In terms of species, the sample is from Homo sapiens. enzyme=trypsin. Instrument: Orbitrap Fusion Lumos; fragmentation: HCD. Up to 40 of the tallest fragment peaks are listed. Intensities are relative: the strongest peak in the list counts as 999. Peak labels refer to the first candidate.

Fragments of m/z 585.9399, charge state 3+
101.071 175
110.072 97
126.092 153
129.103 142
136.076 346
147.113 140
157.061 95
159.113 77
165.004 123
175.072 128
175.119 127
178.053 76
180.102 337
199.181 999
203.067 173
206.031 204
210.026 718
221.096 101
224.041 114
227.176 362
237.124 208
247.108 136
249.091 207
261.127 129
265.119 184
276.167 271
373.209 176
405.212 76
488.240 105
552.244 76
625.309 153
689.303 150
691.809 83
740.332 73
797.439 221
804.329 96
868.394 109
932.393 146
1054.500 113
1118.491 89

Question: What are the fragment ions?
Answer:
101.071 → imm. Q
110.072 → imm. H
136.076 → imm. Y
175.119 → y1
199.181 → a2
227.176 → b2
276.167 → y2
405.212 → y3
552.244 → y4
625.309 → y5-CH4SO
689.303 → y5
691.809 → y11^2
740.332 → y6-CH4SO
804.329 → y6
868.394 → y7-CH4SO
932.393 → y7
1054.500 → y9-CH4SO
1118.491 → y9

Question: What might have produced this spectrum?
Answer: ILM[Oxidation]TYSVQDHM[Oxidation]ETR
Estimated probability: 99%
Also possible: -

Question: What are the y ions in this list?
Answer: y1, y2, y3, y4, y5, y6, y7, y9 and y11.

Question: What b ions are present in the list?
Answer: b2.

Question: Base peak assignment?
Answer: At m/z 199.181 the ion is a2, which denotes the first 2 residues (IL), charge 1+, minus CO.